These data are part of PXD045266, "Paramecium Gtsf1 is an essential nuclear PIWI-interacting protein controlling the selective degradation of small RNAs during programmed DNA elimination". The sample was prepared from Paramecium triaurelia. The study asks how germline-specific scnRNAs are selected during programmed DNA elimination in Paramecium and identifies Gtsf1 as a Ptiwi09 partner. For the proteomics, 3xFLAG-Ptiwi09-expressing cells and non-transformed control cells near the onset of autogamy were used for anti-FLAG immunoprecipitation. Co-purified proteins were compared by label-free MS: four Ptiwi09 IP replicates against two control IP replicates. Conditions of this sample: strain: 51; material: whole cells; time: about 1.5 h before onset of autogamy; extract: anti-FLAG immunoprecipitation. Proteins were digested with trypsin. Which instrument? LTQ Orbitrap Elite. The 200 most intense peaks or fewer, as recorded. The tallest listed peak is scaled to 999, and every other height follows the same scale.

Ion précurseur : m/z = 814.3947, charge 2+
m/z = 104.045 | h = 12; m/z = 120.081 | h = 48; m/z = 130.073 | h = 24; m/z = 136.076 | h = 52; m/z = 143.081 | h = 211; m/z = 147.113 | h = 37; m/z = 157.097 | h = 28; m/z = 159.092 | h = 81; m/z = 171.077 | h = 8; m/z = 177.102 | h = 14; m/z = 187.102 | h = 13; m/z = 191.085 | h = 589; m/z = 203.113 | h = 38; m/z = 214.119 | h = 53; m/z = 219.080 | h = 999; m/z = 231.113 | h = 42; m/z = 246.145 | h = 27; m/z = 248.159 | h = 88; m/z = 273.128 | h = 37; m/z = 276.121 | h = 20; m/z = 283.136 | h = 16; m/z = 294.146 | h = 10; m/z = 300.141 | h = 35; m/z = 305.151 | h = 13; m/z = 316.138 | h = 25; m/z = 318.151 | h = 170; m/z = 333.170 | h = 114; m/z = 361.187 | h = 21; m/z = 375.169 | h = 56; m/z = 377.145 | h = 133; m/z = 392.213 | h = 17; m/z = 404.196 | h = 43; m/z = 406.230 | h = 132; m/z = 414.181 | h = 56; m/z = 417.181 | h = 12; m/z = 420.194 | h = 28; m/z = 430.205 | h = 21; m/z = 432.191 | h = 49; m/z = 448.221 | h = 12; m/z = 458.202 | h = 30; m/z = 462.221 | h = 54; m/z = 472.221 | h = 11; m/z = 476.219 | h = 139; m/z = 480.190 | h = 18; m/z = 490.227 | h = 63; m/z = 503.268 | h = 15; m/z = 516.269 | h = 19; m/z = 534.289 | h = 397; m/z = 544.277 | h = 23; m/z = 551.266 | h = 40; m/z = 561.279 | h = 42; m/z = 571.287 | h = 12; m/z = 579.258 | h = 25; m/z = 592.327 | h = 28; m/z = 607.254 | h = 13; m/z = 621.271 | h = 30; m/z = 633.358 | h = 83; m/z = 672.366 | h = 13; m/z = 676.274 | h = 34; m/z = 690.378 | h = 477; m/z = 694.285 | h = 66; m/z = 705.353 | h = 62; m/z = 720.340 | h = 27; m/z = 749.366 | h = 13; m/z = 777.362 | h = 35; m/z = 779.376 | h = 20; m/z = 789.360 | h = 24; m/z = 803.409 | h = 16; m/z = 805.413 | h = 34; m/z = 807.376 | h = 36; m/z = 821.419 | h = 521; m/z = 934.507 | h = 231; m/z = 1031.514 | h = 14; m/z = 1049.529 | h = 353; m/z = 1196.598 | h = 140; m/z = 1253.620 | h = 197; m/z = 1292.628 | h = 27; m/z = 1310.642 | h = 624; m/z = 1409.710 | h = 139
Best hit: SMVGGFDIMGVGASATK, probability 99%
Molecular formula: C69H114N18O23S2
Calculated monoisotopic mass: 1626.7746 Da
Precursor mass error: +0.2 ppm
Intensity explained: 81%
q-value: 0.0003
Observed mass: 1626.775 Da
Explained peaks: 219.080 -> b2+ | 1310.642 -> y14+ | 191.085 -> a2+ | 821.419 -> y9+ | 690.378 -> y8+ | 534.289 -> y6+ | 1049.529 -> y11+ | 934.507 -> y10+ | 1253.620 -> y13+ | 318.151 -> b3+ | 1196.598 -> y12+ | 1409.710 -> y15+ | 377.145 -> int GGFD | 406.230 -> y4+ | 248.159 -> y2+ | 633.358 -> y7+ | 694.285 -> b7+ | 705.353 -> y15++ | 375.169 -> b4+ | 414.181 -> b5-H2O+ | 214.119 -> int VGG | 432.191 -> b5+ | 120.081 -> imm F | 404.196 -> a5+ | 551.266 -> a6+ | 147.113 -> y1+ | 807.376 -> b8+ | 300.141 -> b3-H2O+ | 676.274 -> b7-H2O+ | 157.097 -> int VG | 1292.628 -> y14-H2O+ | 579.258 -> b6+ | 789.360 -> b8-H2O+ | 361.187 -> int VGGF | 779.376 -> a8+ | 803.409 -> y9-H2O+ | 1031.514 -> y11-H2O+ | 672.366 -> y8-H2O+ | 417.181 -> int DIMG